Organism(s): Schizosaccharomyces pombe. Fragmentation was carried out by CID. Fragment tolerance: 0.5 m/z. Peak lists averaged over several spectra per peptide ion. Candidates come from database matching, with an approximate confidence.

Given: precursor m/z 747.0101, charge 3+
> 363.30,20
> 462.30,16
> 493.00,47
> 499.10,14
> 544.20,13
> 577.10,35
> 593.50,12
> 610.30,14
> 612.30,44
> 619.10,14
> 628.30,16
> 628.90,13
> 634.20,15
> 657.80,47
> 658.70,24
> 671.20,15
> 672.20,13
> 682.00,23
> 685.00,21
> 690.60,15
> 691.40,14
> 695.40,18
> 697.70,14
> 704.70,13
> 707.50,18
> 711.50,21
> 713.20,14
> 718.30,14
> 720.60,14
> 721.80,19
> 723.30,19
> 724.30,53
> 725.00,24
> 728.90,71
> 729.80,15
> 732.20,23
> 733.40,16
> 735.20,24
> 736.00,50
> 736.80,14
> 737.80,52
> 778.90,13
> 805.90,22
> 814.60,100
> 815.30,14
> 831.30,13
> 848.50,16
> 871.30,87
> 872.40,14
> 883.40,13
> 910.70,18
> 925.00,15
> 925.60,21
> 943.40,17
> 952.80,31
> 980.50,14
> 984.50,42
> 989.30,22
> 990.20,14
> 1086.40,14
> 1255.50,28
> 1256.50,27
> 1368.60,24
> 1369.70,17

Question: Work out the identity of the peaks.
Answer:
  363.30 y3 +TSR
  462.30 y4 +V
  577.10 y5 +D
  724.30 y6 +F
  871.30 y7 +M[+15.9949]
  984.50 y8 +I
  493.00 y8 2+
  657.80 y11 2+ +C[+57.0215]GI
  721.80 y12 2+ +Q
  814.60 y14 2+ +QG
  952.80 y16 2+ +YI
  499.10 b4
  612.30 b5 +I
  1255.50 b11
  628.30 b11 2+
  1368.60 b12 +I
  685.00 b12 2+
  989.30 b17 2+
  723.30 b6-NH3
  980.50 b17-H2O 2+
  872.40 y7 M+1
  1256.50 b11 M+1
  1369.70 b12 M+1

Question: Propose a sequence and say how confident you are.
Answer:
1. DGYYIQGQC[+57.0215]GIIM[+15.9949]FDVTSR, 99%

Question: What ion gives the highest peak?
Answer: The annotation at m/z 814.60 is y14 2+, which stands for the last 14 residues (QGQCGIIMFDVTSR), charge 2+.

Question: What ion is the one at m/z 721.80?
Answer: The annotation at m/z 721.80 is y12 2+, which stands for the last 12 residues (QCGIIMFDVTSR), charge 2+.

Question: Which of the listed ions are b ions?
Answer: b4, b5, b11, b12 and b17.